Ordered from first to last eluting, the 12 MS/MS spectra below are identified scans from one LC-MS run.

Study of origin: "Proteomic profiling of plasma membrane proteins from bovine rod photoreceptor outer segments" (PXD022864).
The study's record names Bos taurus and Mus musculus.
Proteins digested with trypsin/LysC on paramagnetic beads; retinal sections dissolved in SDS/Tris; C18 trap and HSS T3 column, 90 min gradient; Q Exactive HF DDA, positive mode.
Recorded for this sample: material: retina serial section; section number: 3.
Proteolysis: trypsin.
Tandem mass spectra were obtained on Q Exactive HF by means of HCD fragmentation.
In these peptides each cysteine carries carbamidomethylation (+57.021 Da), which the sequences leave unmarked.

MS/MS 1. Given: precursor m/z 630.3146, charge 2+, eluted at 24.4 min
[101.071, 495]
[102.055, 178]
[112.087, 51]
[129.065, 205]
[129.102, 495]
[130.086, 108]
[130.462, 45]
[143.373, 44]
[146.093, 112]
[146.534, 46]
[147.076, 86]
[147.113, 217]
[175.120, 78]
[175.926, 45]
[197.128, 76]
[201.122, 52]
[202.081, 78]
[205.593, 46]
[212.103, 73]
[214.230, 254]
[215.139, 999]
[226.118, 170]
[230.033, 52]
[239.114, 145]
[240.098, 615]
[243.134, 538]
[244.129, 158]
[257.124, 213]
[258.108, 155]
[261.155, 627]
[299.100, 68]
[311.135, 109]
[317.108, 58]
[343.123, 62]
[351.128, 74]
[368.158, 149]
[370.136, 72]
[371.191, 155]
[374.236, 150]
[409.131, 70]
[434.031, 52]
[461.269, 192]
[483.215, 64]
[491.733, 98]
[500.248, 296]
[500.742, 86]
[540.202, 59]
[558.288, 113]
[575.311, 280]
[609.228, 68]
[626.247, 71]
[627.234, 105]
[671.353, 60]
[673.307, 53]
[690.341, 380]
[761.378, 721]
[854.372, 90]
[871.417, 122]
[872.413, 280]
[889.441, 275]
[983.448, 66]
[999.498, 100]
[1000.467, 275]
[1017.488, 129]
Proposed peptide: LEQQADNSLNK (prob. 0.99)
Chemical formula: C51H86N16O21
Error: -0.6 ppm
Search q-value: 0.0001
From protein: Centrosomal protein of 290 kDa (Cep290, Q6A078)
Residues: 1582-1592
Observed mass: 1258.615 Da
Order not shown by the fragments: L1-E2
Peak annotations: 147.113 is y1; 261.155 is y2; 374.236 is y3; 461.269 is y4; 575.311 is y5; 690.341 is y6; 761.378 is y7; 889.441 is y8; 1017.488 is y9; 243.134 is b2; 371.191 is b3; 129.102 is y1-H2O; 130.086 is y1-NH3; 244.129 is y2-NH3; 558.288 is y5-NH3; 673.307 is y6-NH3; 871.417 is y8-H2O; 872.413 is y8-NH3; 1000.467 is y9-NH3; 500.248 is y9-H2O^2; 500.742 is y9-NH3^2; 215.139 is a2; 201.122 is int SL; 202.081 is int NS; 240.098 is int EQ-H2O; 257.124 is int QQ; 258.108 is int EQ; 299.100 is int DNS-H2O; 317.108 is int DNS; 101.071 is imm. Q; 102.055 is imm. E

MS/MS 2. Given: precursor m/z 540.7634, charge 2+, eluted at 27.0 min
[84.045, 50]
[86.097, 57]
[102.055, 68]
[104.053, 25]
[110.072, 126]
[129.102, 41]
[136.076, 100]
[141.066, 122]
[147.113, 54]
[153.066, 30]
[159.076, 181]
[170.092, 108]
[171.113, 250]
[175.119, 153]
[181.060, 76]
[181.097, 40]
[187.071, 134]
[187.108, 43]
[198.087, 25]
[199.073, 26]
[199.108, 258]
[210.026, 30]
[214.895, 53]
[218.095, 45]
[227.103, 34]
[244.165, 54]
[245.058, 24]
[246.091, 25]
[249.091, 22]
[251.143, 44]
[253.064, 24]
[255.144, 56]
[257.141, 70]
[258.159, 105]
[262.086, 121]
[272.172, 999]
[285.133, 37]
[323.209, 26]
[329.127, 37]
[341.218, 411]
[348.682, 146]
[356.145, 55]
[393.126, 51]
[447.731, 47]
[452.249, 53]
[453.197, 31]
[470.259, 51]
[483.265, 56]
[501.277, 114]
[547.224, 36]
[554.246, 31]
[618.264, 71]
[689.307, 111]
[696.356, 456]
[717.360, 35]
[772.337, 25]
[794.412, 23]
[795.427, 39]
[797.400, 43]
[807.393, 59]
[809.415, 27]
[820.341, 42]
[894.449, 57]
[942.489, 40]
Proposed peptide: GEPTPEEPPK (prob. 0.99)
Chemical formula: C47H73N11O18
Error: -1.2 ppm
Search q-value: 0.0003
From protein: Tumor necrosis factor alpha-induced protein 3 (Tnfaip3, Q60769)
Residues: 735-744
Observed mass: 1079.512 Da
Order not shown by the fragments: G1-E2, P5-E6
Peak annotations: 147.113 is y1; 244.165 is y2; 341.218 is y3; 470.259 is y4; 696.356 is y6; 348.682 is y6^2; 797.400 is y7; 894.449 is y8; 447.731 is y8^2; 187.071 is b2; 129.102 is y1-H2O; 323.209 is y3-H2O; 452.249 is y4-H2O; 159.076 is a2; 356.145 is int PEE; 453.197 is int PEEP; 554.246 is int PTPEE; 84.045 is imm. E-H2O; 102.055 is imm. E
Probably co-isolated: NM(ox)MAACDPR/2 at m/z 541.21, with 175.119 is y1; 262.086 is b2; 272.172 is y2; 393.126 is b3; 618.264 is y5; 689.307 is y6; 820.341 is y7

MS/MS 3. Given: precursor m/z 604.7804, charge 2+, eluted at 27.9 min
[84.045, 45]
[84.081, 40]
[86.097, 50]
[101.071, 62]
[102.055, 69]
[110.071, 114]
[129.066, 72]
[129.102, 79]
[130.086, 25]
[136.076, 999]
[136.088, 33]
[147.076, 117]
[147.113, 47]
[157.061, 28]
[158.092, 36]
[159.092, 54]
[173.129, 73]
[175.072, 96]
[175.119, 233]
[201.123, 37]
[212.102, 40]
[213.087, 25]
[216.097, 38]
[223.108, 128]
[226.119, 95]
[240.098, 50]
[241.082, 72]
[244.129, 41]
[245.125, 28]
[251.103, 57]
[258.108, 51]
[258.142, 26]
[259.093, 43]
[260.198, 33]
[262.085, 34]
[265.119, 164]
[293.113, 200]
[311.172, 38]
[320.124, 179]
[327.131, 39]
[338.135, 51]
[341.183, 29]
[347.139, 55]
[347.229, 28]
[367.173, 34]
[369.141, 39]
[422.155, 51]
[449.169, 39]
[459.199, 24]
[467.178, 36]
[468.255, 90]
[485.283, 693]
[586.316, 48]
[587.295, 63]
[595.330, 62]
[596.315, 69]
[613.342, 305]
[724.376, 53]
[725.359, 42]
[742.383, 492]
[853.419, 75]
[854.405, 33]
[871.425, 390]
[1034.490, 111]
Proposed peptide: SSYEEQPNVR (prob. 0.99)
Chemical formula: C50H77N15O20
Error: -0.6 ppm
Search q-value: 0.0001
From protein: Transmembrane protein 231 (Tmem231, Q3U284)
Residues: 53-62
Observed mass: 1207.546 Da
Order not shown by the fragments: P7-V9
Peak annotations: 175.119 is y1; 485.283 is y4; 613.342 is y5; 742.383 is y6; 871.425 is y7; 1034.490 is y8; 175.072 is b2; 338.135 is b3; 467.178 is b4; 158.092 is y1-NH3; 468.255 is y4-NH3; 596.315 is y5-NH3; 724.376 is y6-H2O; 725.359 is y6-NH3; 853.419 is y7-H2O; 854.405 is y7-NH3; 157.061 is b2-H2O; 320.124 is b3-H2O; 449.169 is b4-H2O; 147.076 is a2; 212.102 is int PN; 223.108 is int SY-CO; 226.119 is int QP; 240.098 is int EQ-H2O; 241.082 is int EE-H2O; 251.103 is int SY; 258.108 is int EQ; 259.093 is int EE; 265.119 is int YE-CO; 293.113 is int YE; 311.172 is int PNV; 422.155 is int YEE; 84.045 is imm. E-H2O; 101.071 is imm. Q; 102.055 is imm. E; 136.076 is imm. Y

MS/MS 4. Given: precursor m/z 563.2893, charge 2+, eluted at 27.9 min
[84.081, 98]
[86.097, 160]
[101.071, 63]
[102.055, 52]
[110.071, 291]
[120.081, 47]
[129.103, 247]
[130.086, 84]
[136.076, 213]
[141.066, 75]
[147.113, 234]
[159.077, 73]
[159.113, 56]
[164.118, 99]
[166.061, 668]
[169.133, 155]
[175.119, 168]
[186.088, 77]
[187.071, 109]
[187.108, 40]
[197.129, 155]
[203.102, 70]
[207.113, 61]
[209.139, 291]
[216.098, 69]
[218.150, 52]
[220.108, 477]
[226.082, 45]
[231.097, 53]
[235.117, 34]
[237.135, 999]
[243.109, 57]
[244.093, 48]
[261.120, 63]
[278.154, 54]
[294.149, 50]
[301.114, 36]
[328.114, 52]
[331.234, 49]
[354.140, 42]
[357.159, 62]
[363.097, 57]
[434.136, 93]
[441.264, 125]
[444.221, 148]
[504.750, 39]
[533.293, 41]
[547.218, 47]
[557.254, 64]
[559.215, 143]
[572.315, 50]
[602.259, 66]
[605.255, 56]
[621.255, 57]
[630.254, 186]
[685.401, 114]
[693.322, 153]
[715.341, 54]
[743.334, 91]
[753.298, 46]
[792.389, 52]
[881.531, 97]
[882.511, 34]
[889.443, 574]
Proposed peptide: VHPVCSDAIK (prob. 0.99)
Chemical formula: C48H80N14O15S
Error: -0.7 ppm
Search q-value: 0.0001
From protein: Oxygen-regulated protein 1 (Rp1, P56716)
Residues: 1842-1851
Observed mass: 1124.564 Da
Order not shown by the fragments: V1-H2, S6-D7, A8-I9
Peak annotations: 147.113 is y1; 331.234 is y3; 533.293 is y5; 693.322 is y6; 792.389 is y7; 889.443 is y8; 237.135 is b2; 129.103 is y1-H2O; 130.086 is y1-NH3; 504.750 is y9-H2O^2; 209.139 is a2; 357.159 is int PVC; 363.097 is int CSD; 434.136 is int CSDA; 559.215 is int PVCSD; 630.254 is int PVCSDA; 84.081 is imm. K-NH3; 86.097 is imm. L/I; 110.071 is imm. H

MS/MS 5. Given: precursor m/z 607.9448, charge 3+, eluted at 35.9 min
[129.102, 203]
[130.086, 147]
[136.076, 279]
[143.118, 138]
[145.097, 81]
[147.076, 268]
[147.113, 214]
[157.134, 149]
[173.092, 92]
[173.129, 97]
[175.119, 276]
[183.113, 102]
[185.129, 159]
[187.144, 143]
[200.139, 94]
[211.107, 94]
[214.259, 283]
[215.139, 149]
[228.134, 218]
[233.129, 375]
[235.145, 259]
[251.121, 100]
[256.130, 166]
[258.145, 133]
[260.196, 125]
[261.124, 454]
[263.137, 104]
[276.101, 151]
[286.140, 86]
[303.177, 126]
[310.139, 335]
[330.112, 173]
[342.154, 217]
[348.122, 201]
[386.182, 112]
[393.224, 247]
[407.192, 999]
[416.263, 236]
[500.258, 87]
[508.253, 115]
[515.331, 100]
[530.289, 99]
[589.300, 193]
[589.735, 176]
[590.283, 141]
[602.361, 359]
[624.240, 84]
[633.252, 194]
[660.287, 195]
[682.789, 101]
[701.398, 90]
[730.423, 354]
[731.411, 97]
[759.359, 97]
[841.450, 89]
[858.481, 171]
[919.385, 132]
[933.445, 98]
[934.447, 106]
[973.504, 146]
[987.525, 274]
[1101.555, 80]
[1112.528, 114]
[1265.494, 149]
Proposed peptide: ATTIAVSGSDCVCHSTR (prob. 0.99)
Chemical formula: C71H120N24O28S2
Error: -1.1 ppm
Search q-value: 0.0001
From protein: Retinitis pigmentosa 1-like 1 protein (Rp1l1, Q8CGM2)
Residues: 750-766
Observed mass: 1820.813 Da
Order not shown by the fragments: A1-T2, T3-A5, G8-D10, H14-T16
Peak annotations: 175.119 is y1; 500.258 is y4; 660.287 is y5; 759.359 is y6; 919.385 is y7; 589.735 is y10^2; 1265.494 is y11; 633.252 is y11^2; 682.789 is y12^2; 173.092 is b2; 624.240 is y11-H2O^2; 256.130 is b3-H2O; 145.097 is a2

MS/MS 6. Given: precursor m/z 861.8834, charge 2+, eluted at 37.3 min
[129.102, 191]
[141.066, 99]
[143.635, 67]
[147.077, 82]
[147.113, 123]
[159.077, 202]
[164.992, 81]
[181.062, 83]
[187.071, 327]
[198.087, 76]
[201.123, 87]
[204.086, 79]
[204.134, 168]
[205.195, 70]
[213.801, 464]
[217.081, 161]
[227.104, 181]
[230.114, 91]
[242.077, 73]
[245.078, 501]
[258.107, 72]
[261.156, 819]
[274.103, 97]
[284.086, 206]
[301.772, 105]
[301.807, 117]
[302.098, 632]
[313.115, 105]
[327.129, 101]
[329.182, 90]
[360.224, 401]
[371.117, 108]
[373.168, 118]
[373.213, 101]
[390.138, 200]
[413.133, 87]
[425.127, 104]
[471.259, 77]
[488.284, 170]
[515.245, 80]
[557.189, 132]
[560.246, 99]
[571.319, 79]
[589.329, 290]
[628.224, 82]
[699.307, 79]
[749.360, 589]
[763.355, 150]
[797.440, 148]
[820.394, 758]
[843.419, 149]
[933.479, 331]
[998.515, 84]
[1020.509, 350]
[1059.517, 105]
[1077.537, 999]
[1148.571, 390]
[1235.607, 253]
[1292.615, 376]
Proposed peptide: GEDEGSAGSLACTQVGGK (prob. 0.99)
Chemical formula: C67H111N21O30S
Error: -0.2 ppm
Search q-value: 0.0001
From protein: Retinitis pigmentosa 1-like 1 protein (Rp1l1, Q8CGM2)
Residues: 1831-1848
Observed mass: 1721.752 Da
Order not shown by the fragments: G1-E2
Peak annotations: 147.113 is y1; 204.134 is y2; 261.156 is y3; 360.224 is y4; 488.284 is y5; 589.329 is y6; 749.360 is y7; 820.394 is y8; 933.479 is y9; 1020.509 is y10; 1077.537 is y11; 1148.571 is y12; 1235.607 is y13; 1292.615 is y14; 187.071 is b2; 302.098 is b3; 129.102 is y1-H2O; 471.259 is y5-NH3; 571.319 is y6-H2O; 1059.517 is y11-H2O; 284.086 is b3-H2O; 413.133 is b4-H2O; 557.189 is b6-H2O; 628.224 is b7-H2O; 159.077 is a2; 274.103 is a3; 201.123 is int SL; 217.081 is int ED-CO; 230.114 is int TQ; 245.078 is int ED; 329.182 is int TQV

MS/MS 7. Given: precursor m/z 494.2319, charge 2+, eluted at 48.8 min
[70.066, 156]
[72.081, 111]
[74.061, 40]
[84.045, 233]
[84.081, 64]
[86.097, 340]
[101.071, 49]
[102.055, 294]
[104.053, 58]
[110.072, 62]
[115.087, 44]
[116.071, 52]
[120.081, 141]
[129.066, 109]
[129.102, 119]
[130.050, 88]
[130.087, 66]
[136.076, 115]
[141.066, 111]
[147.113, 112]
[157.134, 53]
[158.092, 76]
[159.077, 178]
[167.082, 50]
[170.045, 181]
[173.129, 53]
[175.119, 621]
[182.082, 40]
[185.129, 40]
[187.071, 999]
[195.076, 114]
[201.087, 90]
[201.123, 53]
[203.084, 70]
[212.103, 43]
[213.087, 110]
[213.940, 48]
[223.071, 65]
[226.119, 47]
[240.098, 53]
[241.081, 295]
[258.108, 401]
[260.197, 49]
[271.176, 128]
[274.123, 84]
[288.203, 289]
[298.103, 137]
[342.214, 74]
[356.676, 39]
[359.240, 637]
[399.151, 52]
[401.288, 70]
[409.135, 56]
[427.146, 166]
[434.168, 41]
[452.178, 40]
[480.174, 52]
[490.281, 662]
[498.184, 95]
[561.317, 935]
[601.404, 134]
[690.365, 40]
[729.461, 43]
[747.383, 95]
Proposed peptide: (pyro)-QEGEAMALR (prob. 0.99)
Chemical formula: C40H66N12O15S
Error: +0.1 ppm
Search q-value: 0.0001
From protein: Rootletin (Crocc, Q8CJ40)
Residues: 1816-1824
Observed mass: 986.449 Da
Order not shown by the fragments: Q1-E2
Peak annotations: 175.119 is y1; 288.203 is y2; 359.240 is y3; 490.281 is y4; 561.317 is y5; 690.365 is y6; 747.383 is y7; 241.081 is b2; 298.103 is b3; 427.146 is b4; 498.184 is b5; 158.092 is y1-NH3; 271.176 is y2-NH3; 342.214 is y3-NH3; 223.071 is b2-H2O; 409.135 is b4-H2O; 480.174 is b5-H2O; 84.045 is a1; 213.087 is a2; 399.151 is a4; 157.134 is int AL-CO; 159.077 is int EG-CO; 185.129 is int AL; 187.071 is int EG; 201.087 is int EA; 203.084 is int AM; 240.098 is int GEA-H2O; 258.108 is int GEA; 274.123 is int AMA; 86.097 is imm. L/I; 101.071 is imm. Q; 102.055 is imm. E; 104.053 is imm. M

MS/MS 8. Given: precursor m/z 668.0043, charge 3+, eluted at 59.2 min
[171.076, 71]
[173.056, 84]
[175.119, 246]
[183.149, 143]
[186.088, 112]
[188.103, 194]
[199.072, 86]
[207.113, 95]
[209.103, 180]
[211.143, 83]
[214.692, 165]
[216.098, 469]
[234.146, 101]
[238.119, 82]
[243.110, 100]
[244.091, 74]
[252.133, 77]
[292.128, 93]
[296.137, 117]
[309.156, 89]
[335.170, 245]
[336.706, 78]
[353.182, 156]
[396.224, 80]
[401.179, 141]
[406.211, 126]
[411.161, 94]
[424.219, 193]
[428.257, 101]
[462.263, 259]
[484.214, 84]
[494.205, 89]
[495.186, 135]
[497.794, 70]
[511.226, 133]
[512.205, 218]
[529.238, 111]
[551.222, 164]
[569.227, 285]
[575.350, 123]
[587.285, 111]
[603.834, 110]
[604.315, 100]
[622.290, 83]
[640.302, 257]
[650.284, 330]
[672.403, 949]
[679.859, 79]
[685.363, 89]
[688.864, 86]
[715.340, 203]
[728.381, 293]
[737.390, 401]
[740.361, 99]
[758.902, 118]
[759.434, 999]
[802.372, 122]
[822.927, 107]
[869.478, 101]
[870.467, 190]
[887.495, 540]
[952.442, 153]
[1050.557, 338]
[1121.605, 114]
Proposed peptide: NTNAGAPPGTAYQSPLSLSR (prob. 0.99)
Chemical formula: C85H136N26O30
Error: -0.2 ppm
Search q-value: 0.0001
From protein: 2-oxoglutarate dehydrogenase complex component E1 (Ogdh, Q60597)
Residues: 82-101
Observed mass: 2000.991 Da
Order not shown by the fragments: N1-T2, N3-A4, G5-A6, P8-T10, S17-S19
Peak annotations: 175.119 is y1; 462.263 is y4; 575.350 is y5; 672.403 is y6; 336.706 is y6^2; 759.434 is y7; 887.495 is y8; 1050.557 is y9; 1121.605 is y10; 688.864 is y13^2; 737.390 is y14^2; 216.098 is b2; 401.179 is b4; 529.238 is b6; 952.442 is b11; 869.478 is y8-H2O; 870.467 is y8-NH3; 679.859 is y13-H2O^2; 728.381 is y14-H2O^2; 199.072 is b2-NH3; 511.226 is b6-H2O; 512.205 is b6-NH3; 188.103 is a2; 183.149 is int PL-CO; 186.088 is int NA; 211.143 is int PL; 243.110 is int NAG; 252.133 is int PPG; 292.128 is int YQ; 353.182 is int PPGT; 424.219 is int PPGTA; 587.285 is int PPGTAY

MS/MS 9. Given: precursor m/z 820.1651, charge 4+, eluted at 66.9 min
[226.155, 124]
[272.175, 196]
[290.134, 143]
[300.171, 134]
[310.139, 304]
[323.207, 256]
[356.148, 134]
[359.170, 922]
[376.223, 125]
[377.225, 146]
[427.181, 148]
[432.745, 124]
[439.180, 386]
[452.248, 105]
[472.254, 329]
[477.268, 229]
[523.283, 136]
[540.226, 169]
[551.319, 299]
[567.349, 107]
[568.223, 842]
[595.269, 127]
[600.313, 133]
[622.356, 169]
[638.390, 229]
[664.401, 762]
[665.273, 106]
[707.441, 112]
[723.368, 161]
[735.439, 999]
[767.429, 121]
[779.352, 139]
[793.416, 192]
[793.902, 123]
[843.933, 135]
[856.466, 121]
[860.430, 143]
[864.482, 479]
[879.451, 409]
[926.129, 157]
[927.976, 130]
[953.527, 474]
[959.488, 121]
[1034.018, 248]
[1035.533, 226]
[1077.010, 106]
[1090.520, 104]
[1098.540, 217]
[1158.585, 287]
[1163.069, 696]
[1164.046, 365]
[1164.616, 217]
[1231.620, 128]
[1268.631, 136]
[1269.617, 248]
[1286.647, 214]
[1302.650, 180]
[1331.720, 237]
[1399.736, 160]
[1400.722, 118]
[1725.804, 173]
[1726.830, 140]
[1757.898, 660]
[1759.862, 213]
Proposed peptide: TAWLQGGLAHKPAPEEAPPDEEPPKEVLAEA (prob. 0.90)
Chemical formula: C147H225N37O48
Error: +0.3 ppm
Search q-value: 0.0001
From protein: Rod outer segment membrane protein 1 (Rom1, P32958)
Residues: 321-351
Observed mass: 3276.631 Da
Order not shown by the fragments: T1-W3, G6-H10, K11-A13, P14-E16, P19-D20, P24-E26, V27-L28, A29-A31
Peak annotations: 290.134 is y3; 856.466 is y8; 953.527 is y9; 477.268 is y9^2; 359.170 is b3; 472.254 is b4; 600.313 is b5; 1035.533 is b10; 1331.720 is b13; 843.933 is b16^2; 1757.898 is b17; 879.451 is b17^2; 927.976 is b18^2; 1034.018 is b20^2; 1098.540 is b21^2; 1163.069 is b22^2; 926.129 is b26^3; 1302.650 is y25-NH3^2; 310.139 is int PPD; 323.207 is int PPK; 427.181 is int APEE; 439.180 is int PPDE; 452.248 is int EPPK; 551.319 is int PPKEV; 567.349 is int PKEVL; 568.223 is int PPDEE; 595.269 is int PAPEEA; 638.390 is int PKEVLA; 664.401 is int PPKEVL; 665.273 is int PPDEEP

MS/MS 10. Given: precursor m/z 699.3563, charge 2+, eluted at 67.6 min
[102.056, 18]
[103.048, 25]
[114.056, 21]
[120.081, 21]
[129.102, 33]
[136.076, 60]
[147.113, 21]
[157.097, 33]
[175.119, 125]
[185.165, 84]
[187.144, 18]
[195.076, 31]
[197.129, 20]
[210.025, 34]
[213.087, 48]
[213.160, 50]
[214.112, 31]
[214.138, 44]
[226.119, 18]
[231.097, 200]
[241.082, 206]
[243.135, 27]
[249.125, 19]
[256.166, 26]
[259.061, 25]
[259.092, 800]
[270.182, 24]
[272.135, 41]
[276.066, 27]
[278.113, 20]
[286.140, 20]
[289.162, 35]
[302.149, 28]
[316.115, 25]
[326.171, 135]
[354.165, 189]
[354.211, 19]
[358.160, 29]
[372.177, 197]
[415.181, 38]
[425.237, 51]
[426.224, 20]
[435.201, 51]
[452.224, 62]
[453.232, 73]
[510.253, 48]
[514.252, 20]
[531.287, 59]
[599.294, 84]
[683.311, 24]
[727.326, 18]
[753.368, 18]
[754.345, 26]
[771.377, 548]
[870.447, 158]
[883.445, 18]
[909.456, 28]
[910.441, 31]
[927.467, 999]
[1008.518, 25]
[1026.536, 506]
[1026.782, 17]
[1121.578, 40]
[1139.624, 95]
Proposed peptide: EEIVGVATFYNR (prob. 0.99)
Chemical formula: C63H96N16O20
Error: -0.5 ppm
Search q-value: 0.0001
Observed mass: 1396.698 Da
Order not shown by the fragments: A7-T8
Peak annotations: 175.119 is y1; 289.162 is y2; 452.224 is y3; 599.294 is y4; 771.377 is y6; 870.447 is y7; 927.467 is y8; 1026.536 is y9; 1139.624 is y10; 259.092 is b2; 372.177 is b3; 272.135 is y2-NH3; 435.201 is y3-NH3; 683.311 is y5-NH3; 753.368 is y6-H2O; 754.345 is y6-NH3; 909.456 is y8-H2O; 910.441 is y8-NH3; 1008.518 is y9-H2O; 241.082 is b2-H2O; 354.165 is b3-H2O; 453.232 is b4-H2O; 510.253 is b5-H2O; 102.056 is a1; 231.097 is a2; 129.102 is int VG-CO; 157.097 is int VG; 185.165 is int IV-CO; 213.160 is int IV; 243.135 is int EI; 249.125 is int TF; 256.166 is int VGV; 270.182 is int IVG; 278.113 is int YN; 120.081 is imm. F; 136.076 is imm. Y

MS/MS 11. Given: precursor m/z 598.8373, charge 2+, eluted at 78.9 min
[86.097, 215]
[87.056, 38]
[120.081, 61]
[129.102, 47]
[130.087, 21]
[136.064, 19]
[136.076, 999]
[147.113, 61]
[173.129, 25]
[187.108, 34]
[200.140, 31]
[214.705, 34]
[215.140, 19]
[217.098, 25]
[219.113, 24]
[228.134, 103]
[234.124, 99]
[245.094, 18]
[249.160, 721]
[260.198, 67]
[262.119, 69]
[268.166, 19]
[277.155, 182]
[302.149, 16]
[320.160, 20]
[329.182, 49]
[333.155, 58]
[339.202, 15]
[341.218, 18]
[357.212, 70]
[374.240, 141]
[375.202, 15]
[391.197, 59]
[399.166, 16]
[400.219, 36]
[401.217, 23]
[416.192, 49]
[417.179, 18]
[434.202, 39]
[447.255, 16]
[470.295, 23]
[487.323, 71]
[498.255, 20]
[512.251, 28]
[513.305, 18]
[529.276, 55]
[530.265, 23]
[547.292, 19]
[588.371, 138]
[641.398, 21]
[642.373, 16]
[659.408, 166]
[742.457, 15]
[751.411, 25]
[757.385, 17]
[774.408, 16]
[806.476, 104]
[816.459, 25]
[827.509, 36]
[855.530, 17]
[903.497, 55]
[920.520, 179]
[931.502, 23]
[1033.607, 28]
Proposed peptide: YLNFATLNLK (prob. 0.99)
Chemical formula: C57H89N13O15
Error: -0.1 ppm
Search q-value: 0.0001
From protein: Rod cGMP-specific 3',5'-cyclic phosphodiesterase subunit beta (Pde6b, P23440)
Residues: 212-221
Observed mass: 1195.660 Da
Order not shown by the fragments: none
Peak annotations: 147.113 is y1; 260.198 is y2; 374.240 is y3; 487.323 is y4; 588.371 is y5; 659.408 is y6; 806.476 is y7; 920.520 is y8; 1033.607 is y9; 277.155 is b2; 391.197 is b3; 129.102 is y1-H2O; 130.087 is y1-NH3; 357.212 is y3-NH3; 470.295 is y4-NH3; 641.398 is y6-H2O; 903.497 is y8-NH3; 249.160 is a2; 200.140 is int LN-CO; 215.140 is int TL; 219.113 is int FA; 228.134 is int LN; 234.124 is int NF-CO; 262.119 is int NF; 302.149 is int FAT-H2O; 320.160 is int FAT; 329.182 is int TLN; 333.155 is int NFA; 341.218 is int LNL; 375.202 is int LNF; 400.219 is int ATLN; 434.202 is int NFAT; 86.097 is imm. L/I; 87.056 is imm. N; 120.081 is imm. F; 136.076 is imm. Y

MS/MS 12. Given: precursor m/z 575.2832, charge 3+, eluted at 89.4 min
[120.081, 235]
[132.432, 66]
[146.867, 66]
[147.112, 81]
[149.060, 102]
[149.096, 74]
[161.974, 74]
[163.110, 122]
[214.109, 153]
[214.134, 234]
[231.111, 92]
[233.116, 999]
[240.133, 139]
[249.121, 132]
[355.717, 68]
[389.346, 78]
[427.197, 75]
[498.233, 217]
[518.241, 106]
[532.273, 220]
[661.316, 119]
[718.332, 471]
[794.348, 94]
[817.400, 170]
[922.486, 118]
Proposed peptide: EFPAAMFLVGEGGAAEK (prob. 0.90)
Chemical formula: C78H118N18O24S
Error: -0.5 ppm
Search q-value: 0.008
From protein: Tubby-related protein 1 (Tulp1, Q9Z273)
Residues: 213-229
Observed mass: 1722.828 Da
Order not shown by the fragments: E1-F7, G12-E16
Peak annotations: 147.112 is y1; 532.273 is y6; 661.316 is y7; 718.332 is y8; 817.400 is y9; 794.348 is b7; 427.197 is b4-H2O; 498.233 is b5-H2O; 249.121 is a2; 240.133 is int PAA; 518.241 is int PAAMF; 120.081 is imm. F